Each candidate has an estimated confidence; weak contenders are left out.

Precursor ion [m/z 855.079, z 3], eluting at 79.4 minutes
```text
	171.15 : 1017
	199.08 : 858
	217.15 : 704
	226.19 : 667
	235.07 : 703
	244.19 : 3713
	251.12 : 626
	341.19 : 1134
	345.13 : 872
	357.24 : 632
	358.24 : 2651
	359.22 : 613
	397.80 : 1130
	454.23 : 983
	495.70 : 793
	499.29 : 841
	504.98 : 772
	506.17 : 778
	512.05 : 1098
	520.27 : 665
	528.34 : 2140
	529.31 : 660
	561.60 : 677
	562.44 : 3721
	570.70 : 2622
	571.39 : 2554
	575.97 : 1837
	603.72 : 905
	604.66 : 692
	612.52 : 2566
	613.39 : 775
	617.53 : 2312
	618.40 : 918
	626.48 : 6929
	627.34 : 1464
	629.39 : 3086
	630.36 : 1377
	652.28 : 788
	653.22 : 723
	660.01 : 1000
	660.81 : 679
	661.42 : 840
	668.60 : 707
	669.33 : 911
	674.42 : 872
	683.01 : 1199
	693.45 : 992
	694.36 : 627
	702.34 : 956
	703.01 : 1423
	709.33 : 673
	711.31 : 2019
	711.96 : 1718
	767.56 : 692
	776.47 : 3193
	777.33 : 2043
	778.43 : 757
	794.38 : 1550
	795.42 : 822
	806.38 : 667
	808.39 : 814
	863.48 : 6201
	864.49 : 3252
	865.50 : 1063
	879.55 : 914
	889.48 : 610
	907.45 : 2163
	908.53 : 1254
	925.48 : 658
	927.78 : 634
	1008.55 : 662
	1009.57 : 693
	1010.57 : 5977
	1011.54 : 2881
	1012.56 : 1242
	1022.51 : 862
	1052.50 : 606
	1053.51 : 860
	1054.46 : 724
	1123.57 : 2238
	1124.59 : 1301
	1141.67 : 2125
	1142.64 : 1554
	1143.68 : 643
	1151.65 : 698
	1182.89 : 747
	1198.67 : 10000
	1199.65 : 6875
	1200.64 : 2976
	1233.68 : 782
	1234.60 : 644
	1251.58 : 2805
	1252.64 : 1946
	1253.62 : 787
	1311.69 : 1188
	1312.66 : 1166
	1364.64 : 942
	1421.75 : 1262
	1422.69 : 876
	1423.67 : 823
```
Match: TPGTWNHITDQIGMFSFTGLN[Deamidated]PK
Chance of being right: 0.60
Lower-ranked matches: anything else (prob. 0.40)
Ions assigned: 171.15 = a2, 199.08 = b2, 226.19 = y2-18, 244.19 = y2, 341.19 = y3-18, 357.24 = b4, 397.80 = b7^2, 454.23 = b8^2 or y4-18, 504.98 = b9^2, 562.44 = b10^2, 617.53 = b11-18^2, 626.48 = b11^2, 630.36 = y6, 683.01 = b12^2, 702.34 = b13-18^2, 711.31 = b13^2, 794.38 = b7, 795.42 = b7+i, 864.49 = y8, 865.50 = y8+i, 889.48 = b8-18, 907.45 = b8, 908.53 = b8+i, 1008.55 = b9, 1011.54 = y9, 1012.56 = y9+i, 1123.57 = b10, 1151.65 = b21-18^2, 1233.68 = b11-18, 1251.58 = b11, 1252.64 = b11+i, 1364.64 = b12, 1421.75 = b13, 1422.69 = b13+i

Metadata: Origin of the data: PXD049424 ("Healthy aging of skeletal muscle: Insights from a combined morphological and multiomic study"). Organism of origin: Homo sapiens. Recorded for this sample: material: skeletal muscle biopsy; clinical group: healthy (no neuromuscular disorder); extract: whole tissue protein lysate, tryptic digest. The proteins were cleaved with trypsin. Fragmentation by HCD; spectra measured on Orbitrap Fusion Lumos. Fragment tolerance: 0.5 m/z.